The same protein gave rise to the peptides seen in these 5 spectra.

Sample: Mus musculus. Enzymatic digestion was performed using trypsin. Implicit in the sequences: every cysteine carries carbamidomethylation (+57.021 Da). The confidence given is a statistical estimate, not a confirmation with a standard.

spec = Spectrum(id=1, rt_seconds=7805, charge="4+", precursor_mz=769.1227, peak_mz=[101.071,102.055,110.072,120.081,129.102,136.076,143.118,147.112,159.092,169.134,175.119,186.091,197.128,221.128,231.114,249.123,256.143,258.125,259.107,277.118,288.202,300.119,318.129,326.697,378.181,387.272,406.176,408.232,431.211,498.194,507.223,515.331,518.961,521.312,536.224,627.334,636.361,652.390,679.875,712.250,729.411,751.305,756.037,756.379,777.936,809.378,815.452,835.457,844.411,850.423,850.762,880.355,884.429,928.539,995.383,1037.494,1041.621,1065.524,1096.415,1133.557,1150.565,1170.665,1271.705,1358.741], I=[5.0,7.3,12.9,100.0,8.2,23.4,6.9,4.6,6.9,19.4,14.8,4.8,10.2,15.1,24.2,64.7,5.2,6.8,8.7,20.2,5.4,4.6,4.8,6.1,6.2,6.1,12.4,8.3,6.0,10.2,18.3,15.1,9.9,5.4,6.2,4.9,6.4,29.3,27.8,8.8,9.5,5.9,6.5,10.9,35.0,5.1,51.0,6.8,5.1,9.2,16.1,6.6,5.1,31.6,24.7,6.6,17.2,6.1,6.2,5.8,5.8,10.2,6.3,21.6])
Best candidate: EFFTPWHDSQEDPVSTELIYHQVLR
P(correct): 99%
Fragment ions: Imm-F = 120.08, a2 = 249.12, y6 = 815.45, y13^2 = 777.94, y7 = 928.54, y5 = 652.39, y11^2 = 679.88, Imm-Y = 136.08, y11 = 1358.74, b2 = 277.12, internal-PV-CO = 169.13, b4-H2O = 507.22, y8 = 1041.62, y21^3 isotope = 850.76, y4 = 515.33, y1 = 175.12, Imm-H = 110.07, b3-H2O = 406.18, y9 = 1170.67, internal-PV = 197.13, y13^3 = 518.96, y12^2 = 729.41, y21^3 = 850.42, b2-H2O = 259.11, y6^2 = 408.23, a1 = 102.06, Imm-W = 159.09, y14^2 = 835.46, y19^3 = 756.04, y10^2 = 636.36, y10 = 1271.71, internal-PWHD = 536.22, y3 = 387.27, y5^2 = 326.70, internal-STEL = 431.21, b12-H2O^2 = 751.31, y19^2 = 1133.56, y8^2 = 521.31, y2 = 288.20, Imm-Q = 101.07, internal-PVSTEL = 627.33, internal-STE = 318.13, internal-STE-H2O = 300.12

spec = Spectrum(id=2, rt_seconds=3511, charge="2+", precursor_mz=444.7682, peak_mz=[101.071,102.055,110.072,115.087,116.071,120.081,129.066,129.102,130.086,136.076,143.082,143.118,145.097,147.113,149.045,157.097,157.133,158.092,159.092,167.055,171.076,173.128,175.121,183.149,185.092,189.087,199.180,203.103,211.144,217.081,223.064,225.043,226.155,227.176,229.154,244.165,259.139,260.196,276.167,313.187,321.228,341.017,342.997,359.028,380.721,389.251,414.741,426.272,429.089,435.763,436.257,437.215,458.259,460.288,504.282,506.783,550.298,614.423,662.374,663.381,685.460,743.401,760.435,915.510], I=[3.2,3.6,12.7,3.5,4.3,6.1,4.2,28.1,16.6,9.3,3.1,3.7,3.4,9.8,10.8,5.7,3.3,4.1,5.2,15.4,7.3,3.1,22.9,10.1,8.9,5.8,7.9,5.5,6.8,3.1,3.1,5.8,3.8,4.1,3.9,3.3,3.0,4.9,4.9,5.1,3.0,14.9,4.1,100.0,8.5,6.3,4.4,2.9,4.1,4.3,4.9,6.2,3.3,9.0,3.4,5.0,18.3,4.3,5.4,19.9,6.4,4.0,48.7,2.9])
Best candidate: KPLLFDR
P(correct): 98%
Fragment ions: y6 = 760.44, y1 = 175.12, y5 = 663.38, y4 = 550.30, y6^2 = 380.72, y3 = 437.22, Imm-F = 120.08, parent-NH3^2 = 436.26, parent-H2O^2 = 435.76, y1-NH3 = 158.09, y6-NH3 = 743.40, b2 = 226.16, b3-H2O = 321.23

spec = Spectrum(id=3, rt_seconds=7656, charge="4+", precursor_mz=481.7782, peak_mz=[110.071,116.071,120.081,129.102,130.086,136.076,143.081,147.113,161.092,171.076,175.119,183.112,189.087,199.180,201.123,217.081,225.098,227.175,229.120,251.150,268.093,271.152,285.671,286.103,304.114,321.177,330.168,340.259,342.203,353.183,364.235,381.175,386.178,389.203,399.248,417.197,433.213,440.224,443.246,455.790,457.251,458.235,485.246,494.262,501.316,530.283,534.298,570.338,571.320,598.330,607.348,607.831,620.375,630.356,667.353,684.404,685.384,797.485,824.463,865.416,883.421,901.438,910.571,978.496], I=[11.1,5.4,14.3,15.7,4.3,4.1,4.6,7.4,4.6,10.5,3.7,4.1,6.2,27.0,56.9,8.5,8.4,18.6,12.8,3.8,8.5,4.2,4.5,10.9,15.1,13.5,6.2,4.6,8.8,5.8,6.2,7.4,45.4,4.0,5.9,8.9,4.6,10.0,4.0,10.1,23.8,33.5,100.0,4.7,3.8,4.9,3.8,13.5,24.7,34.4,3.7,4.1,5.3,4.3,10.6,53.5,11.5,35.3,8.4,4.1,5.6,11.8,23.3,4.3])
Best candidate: NRDVLSTDILILIHSSK
P(correct): 99%
Fragment ions: b4 = 485.25, internal-LS = 201.12, y6 = 684.40, b3 = 386.18, y7 = 797.49, b5 = 598.33, y4 = 458.24, internal-IL-CO = 199.18, y5 = 571.32, a4 = 457.25, y8 = 910.57, internal-IL = 227.18, y1-H2O = 129.10, internal-STD = 304.11, a5 = 570.34, y3 = 321.18, internal-DI = 229.12, b8 = 901.44, Imm-H = 110.07, internal-STD-H2O = 286.10, b6-H2O = 667.35, internal-ST-H2O = 171.08, y8^2 = 455.79, y4-H2O = 440.22, internal-LSTD = 417.20, internal-DIL = 342.20, internal-TD = 217.08, internal-HS = 225.10, y1 = 147.11, internal-LIH = 364.24, internal-TDI = 330.17, internal-ST = 189.09, y7^2 = 399.25, b8-H2O = 883.42, y11^2 = 620.38, y3^2 = 161.09, internal-ILI = 340.26, y1-NH3 = 130.09, b2 = 271.15, internal-LS-H2O = 183.11, internal-TDIL = 443.25, internal-IH = 251.15

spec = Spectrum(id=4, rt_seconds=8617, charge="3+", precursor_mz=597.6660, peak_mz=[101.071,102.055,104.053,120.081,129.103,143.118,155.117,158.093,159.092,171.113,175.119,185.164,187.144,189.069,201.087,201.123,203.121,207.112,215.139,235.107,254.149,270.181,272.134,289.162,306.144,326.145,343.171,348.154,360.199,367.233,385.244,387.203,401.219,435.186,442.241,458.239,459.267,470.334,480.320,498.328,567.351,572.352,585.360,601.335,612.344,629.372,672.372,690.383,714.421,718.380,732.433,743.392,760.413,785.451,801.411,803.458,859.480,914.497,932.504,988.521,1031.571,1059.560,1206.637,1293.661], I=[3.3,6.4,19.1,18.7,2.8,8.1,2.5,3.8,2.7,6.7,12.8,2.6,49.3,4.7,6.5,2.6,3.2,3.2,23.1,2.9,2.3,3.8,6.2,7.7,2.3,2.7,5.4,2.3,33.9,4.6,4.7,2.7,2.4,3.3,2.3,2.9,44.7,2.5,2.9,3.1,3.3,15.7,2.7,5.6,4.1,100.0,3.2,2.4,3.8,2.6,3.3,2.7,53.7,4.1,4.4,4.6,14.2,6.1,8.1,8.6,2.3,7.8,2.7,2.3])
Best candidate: TLLGLSFAEVMGLVANR
P(correct): 99%
Fragment ions: y6 = 629.37, y7 = 760.41, a2 = 187.14, y4 = 459.27, y3 = 360.20, b2 = 215.14, Imm-M = 104.05, Imm-F = 120.08, y5 = 572.35, y8 = 859.48, y1 = 175.12, y9 = 988.52, internal-LG-CO = 143.12, b9 = 932.50, y10 = 1059.56, y2 = 289.16, internal-LG = 171.11, internal-AE = 201.09, Imm-E = 102.06, y2-NH3 = 272.13, b9-H2O = 914.50, y3-NH3 = 343.17, internal-MG = 189.07, b4 = 385.24, b4-H2O = 367.23, b8 = 803.46, b8-H2O = 785.45, y6-NH3 = 612.34, y1-NH3 = 158.09, internal-GLV = 270.18, b7-H2O = 714.42, b6-H2O = 567.35, internal-SFAE = 435.19, b7 = 732.43, internal-SF-CO = 207.11, b5 = 498.33, internal-SF = 235.11, b5-H2O = 480.32, y11 = 1206.64, b6 = 585.36, y7-NH3 = 743.39, internal-LS = 201.12, a5 = 470.33, internal-VMGL = 401.22, b10 = 1031.57, internal-FAE = 348.15, y4-NH3 = 442.24, internal-SFA = 306.14, y12 = 1293.66

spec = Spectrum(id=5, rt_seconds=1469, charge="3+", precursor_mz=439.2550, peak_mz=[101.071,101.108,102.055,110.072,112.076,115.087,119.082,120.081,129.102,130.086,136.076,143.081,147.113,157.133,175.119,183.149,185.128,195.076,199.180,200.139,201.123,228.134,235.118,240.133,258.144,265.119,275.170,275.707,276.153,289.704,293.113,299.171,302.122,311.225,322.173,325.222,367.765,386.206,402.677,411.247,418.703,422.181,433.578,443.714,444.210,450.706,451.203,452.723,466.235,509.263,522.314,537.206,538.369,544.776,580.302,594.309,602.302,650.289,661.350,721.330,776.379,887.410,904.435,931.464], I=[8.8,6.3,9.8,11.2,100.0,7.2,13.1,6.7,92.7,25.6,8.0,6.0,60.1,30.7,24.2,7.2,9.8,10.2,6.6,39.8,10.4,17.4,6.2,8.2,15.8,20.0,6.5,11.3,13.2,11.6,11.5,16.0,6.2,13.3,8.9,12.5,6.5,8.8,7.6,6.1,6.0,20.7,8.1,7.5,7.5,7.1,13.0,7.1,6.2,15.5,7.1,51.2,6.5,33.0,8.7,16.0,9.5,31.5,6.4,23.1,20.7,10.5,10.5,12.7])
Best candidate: KKKPLALDCSR
P(correct): 99%
Fragment ions: b2^2 = 129.10, y4 = 537.21, y5 = 650.29, y1 = 175.12, y6 = 721.33, y3 = 422.18, y8 = 931.46, b6-NH3^2 = 325.22, b5-NH3^2 = 289.70, parent-NH3^3 = 433.58, a1 = 101.11, y8^2 = 466.24

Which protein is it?
Unconventional myosin-VIIb (Myo7b, Q99MZ6).